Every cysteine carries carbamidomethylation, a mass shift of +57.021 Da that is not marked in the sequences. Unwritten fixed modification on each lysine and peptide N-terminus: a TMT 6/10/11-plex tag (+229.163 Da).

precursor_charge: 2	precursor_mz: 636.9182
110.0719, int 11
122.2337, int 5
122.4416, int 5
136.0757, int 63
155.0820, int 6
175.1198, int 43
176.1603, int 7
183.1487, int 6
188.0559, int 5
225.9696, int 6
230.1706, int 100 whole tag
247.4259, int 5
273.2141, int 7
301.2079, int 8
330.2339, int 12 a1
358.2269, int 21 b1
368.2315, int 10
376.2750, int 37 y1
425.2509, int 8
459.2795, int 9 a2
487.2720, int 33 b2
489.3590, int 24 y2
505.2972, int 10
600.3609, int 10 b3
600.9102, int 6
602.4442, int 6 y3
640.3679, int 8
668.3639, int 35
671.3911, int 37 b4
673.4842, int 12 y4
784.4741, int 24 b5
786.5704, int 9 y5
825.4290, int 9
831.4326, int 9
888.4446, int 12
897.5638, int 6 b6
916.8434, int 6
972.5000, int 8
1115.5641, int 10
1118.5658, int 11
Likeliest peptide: QEIAILK
Certainty: 99%
Modifications: only the fixed ones | Mass error: -0.0 ppm | Intensity explained: 52% | Bond coverage: 6 of 6 | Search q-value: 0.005 | Specificity: one end was not made by the enzyme | Residues whose order the peaks leave open: none

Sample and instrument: Material from Homo sapiens was analysed. Sample conditions: material: lysate mix of HEK293, K-562, HepG2 cells and placenta; method: kinobeads pull-down, TMT labelled. Protein digestion was performed with trypsin.